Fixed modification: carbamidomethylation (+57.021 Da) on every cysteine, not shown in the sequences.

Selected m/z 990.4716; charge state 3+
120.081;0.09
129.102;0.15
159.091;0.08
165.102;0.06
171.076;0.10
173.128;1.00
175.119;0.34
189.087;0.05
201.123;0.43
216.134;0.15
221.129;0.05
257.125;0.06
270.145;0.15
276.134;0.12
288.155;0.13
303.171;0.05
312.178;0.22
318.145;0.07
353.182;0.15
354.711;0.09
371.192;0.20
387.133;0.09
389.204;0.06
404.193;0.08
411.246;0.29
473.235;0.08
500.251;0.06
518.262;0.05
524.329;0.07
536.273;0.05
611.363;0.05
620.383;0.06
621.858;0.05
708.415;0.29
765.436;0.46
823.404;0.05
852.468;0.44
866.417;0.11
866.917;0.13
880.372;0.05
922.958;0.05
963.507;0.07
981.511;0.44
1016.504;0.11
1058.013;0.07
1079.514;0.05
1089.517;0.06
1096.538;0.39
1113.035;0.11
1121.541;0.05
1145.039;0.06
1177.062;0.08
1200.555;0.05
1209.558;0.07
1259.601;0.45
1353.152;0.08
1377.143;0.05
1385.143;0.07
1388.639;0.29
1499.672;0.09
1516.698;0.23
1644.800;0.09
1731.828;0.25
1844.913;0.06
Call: SLSTFQQM(+15.99)WISKQEYDESGPSIVHR (confidence 0.99)
PTMs: oxidation on M8
Formula: C130H197N35O43S
Calculated mass: 2968.4025 Da
Precursor mass error: -3.2 ppm
Share of listed intensity explained: 85%
Order taken from the database: S1-L2, M8-W9
Explained peaks: {"173.13": "a2", "765.44": "y7", "1259.60": "y11", "981.51": "y9", "852.47": "y8", "201.12": "b2", "1096.54": "y10", "175.12": "y1", "1388.64": "y12", "411.25": "y3", "708.42": "y6", "1731.83": "y15", "1516.70": "y13", "312.18": "y2", "371.19": "b4-H2O", "216.13": "internal SK", "270.15": "b3-H2O", "866.92": "y15++ M+1", "288.16": "b3", "276.13": "internal FQ", "866.42": "y15++", "171.08": "internal ST-H2O", "1499.67": "y13-NH3", "354.71": "y6++", "1644.80": "y14", "120.08": "Imm-F", "473.24": "internal SKQE", "159.09": "Imm-W", "404.19": "internal FQQ", "1353.15": "y23-CH4SO++", "524.33": "y4", "963.51": "y9-H2O", "1385.14": "y23++", "257.13": "internal QQ", "1089.52": "y18++", "389.20": "b4", "1145.04": "y19-NH3++", "1844.91": "y16", "518.26": "b5-H2O", "611.36": "y5", "1079.51": "y10-NH3", "922.96": "y16++", "189.09": "internal ST", "536.27": "b5"}

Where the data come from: The sample was prepared from Homo sapiens. Conditions of this sample: clinical group: histologically normal; time: adult; material: natural killer cells; extract: basic reversed-phase peptide fractionation; method: basic reversed-phase fractionation, LTQ Orbitrap Elite; fraction: 26. How were the ions fragmented? By HCD.